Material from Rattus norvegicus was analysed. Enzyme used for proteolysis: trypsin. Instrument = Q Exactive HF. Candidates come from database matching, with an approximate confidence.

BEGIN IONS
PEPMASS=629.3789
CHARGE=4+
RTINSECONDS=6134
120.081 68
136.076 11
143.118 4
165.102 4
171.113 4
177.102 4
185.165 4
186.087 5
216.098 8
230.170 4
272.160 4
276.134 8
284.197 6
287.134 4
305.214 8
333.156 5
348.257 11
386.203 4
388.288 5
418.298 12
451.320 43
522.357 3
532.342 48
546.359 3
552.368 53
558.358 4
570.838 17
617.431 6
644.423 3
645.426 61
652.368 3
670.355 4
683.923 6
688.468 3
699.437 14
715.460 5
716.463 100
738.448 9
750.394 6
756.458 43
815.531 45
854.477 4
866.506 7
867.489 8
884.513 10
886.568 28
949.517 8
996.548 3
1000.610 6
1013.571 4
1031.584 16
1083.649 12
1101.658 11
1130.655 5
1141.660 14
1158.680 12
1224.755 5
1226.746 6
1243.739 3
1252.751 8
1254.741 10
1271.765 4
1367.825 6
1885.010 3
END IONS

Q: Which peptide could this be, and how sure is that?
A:
- [TMTpro]-INLAVANTGILVFQGFTK[TMTpro] | 0.99

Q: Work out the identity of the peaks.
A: 451.320 is y1; 552.368 is y2; 699.437 is y3; 756.458 is y4; 884.513 is y5; 1031.584 is y6; 1130.655 is y7; 1243.739 is y8; 418.298 is b1; 532.342 is b2; 645.426 is b3; 716.463 is b4; 815.531 is b5; 886.568 is b6; 1000.610 is b7; 1101.658 is b8; 1158.680 is b9; 1271.765 is b10; 738.448 is y4-H2O; 866.506 is y5-H2O; 867.489 is y5-NH3; 1013.571 is y6-H2O; 1083.649 is b8-H2O; 1141.660 is b9-NH3; 1254.741 is b10-NH3; 1367.825 is b11-NH3; 617.431 is a3; 688.468 is a4; 143.118 is int. AV-CO; 171.113 is int. AV; 186.087 is int. AN; 216.098 is int. NT; 272.160 is int. TGI; 276.134 is int. FQ; 284.197 is int. LAV; 287.134 is int. ANT; 333.156 is int. FQG; 386.203 is int. VANT; 120.081 is immonium F; 305.214 is tag ion

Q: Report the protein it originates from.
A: FERM, ARHGEF and pleckstrin domain-containing protein 1 (Farp1, F1LYQ8), residues 240 to 257.